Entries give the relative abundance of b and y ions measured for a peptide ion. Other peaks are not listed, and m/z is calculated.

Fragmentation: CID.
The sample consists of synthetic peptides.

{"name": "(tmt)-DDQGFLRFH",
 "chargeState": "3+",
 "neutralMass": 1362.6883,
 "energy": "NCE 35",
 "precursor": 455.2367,
 "peaks": [[905.457,1.0,"b6"],[792.373,12.0,"b5"],[776.420,13.0,"y6"],[719.399,14.0,"y5"],[645.304,57.0,"b4"],[604.817,100.0,"b8++"],[588.283,11.0,"b3"],[572.330,63.0,"y4"],[531.282,54.0,"b7++"],[510.257,6.0,"y8++"],[460.224,37.0,"b2"],[459.246,3.0,"y3"],[388.714,21.0,"y6++"],[360.203,18.0,"y5++"],[345.197,20.0,"b1"],[303.145,5.0,"y2"],[286.669,13.0,"y4++"],[156.077,13.0,"y1"]]}

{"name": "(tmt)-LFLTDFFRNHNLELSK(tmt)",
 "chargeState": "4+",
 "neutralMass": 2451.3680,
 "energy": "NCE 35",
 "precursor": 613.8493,
 "peaks": [[938.999,8.0,"b13++"],[874.478,4.0,"b12++"],[819.481,13.0,"b5"],[818.518,12.0,"y5"],[817.936,6.0,"b11++"],[760.914,20.0,"b10++"],[743.920,2.0,"y10++"],[705.434,22.0,"y4"],[704.454,2.0,"b4"],[692.385,5.0,"b9++"],[664.030,48.0,"b14+++"],[655.025,4.0,"y14+++"],[635.363,2.0,"b8++"],[626.335,100.0,"b13+++"],[617.330,5.0,"y13+++"],[603.407,2.0,"b3"],[583.648,45.0,"y12+++"],[576.392,33.0,"y3"],[545.626,88.0,"b11+++"],[507.612,5.0,"b10+++"],[490.323,1.0,"b2"],[463.308,37.0,"y2"],[376.276,9.0,"y1"]]}

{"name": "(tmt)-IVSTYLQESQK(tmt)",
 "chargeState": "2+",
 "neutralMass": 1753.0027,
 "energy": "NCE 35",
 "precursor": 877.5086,
 "peaks": [[1411.763,70.0,"y10"],[1378.742,16.0,"b10"],[1312.695,100.0,"y9"],[1250.683,18.0,"b9"],[1225.663,40.0,"y8"],[1163.651,74.0,"b8"],[1124.615,61.0,"y7"],[1034.608,46.0,"b7"],[961.552,85.0,"y6"],[906.550,52.0,"b6"],[848.468,68.0,"y5"],[793.466,60.0,"b5"],[720.409,58.0,"y4"],[706.385,4.0,"y10++"],[656.851,1.0,"y9++"],[630.402,41.0,"b4"],[613.335,3.0,"y8++"],[591.366,93.0,"y3"],[562.811,1.0,"y7++"],[529.355,31.0,"b3"],[504.334,22.0,"y2"],[442.323,50.0,"b2"],[376.276,38.0,"y1"],[343.254,58.0,"b1"]]}

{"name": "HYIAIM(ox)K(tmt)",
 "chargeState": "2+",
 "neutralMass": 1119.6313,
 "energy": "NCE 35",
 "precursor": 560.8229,
 "peaks": [[983.580,11.0,"y6"],[820.516,100.0,"y5"],[745.370,14.0,"b6"],[707.432,73.0,"y4"],[636.395,28.0,"y3"],[598.335,28.0,"b5"],[523.311,48.0,"y2"],[492.293,19.0,"y6++"],[485.251,37.0,"b4"],[414.214,34.0,"b3"],[410.762,6.0,"y5++"],[376.276,51.0,"y1"],[373.189,3.0,"b6++"],[354.220,10.0,"y4++"],[301.130,78.0,"b2"],[299.671,4.0,"b5++"],[243.129,4.0,"b4++"]]}

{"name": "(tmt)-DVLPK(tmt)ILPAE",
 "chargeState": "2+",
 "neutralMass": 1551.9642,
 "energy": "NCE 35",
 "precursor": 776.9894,
 "peaks": [[1237.828,5.0,"b7"],[1208.782,5.0,"y9"],[1124.744,2.0,"b6"],[1109.713,4.0,"y8"],[1011.660,3.0,"b5"],[996.629,12.0,"y7"],[899.576,2.0,"y6"],[703.463,35.0,"b9++"],[667.944,5.0,"b8++"],[654.402,5.0,"b4"],[619.418,100.0,"b7++"],[562.876,37.0,"b6++"],[557.350,11.0,"b3"],[542.318,1.0,"y5"],[506.334,11.0,"b5++"],[498.818,1.0,"y7++"],[444.266,6.0,"b2"],[429.234,1.0,"y4"],[345.197,12.0,"b1"],[316.150,2.0,"y3"]]}

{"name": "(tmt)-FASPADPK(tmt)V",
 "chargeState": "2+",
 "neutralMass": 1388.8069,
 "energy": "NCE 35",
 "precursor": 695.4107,
 "peaks": [[1013.583,3.0,"y8"],[942.546,3.0,"y7"],[855.514,8.0,"y6"],[818.425,97.0,"b6"],[703.398,1.0,"b5"],[636.871,5.0,"b8++"],[572.397,100.0,"y3"],[535.308,11.0,"b3"],[507.295,1.0,"y8++"],[448.276,5.0,"b2"],[377.239,4.0,"b1"]]}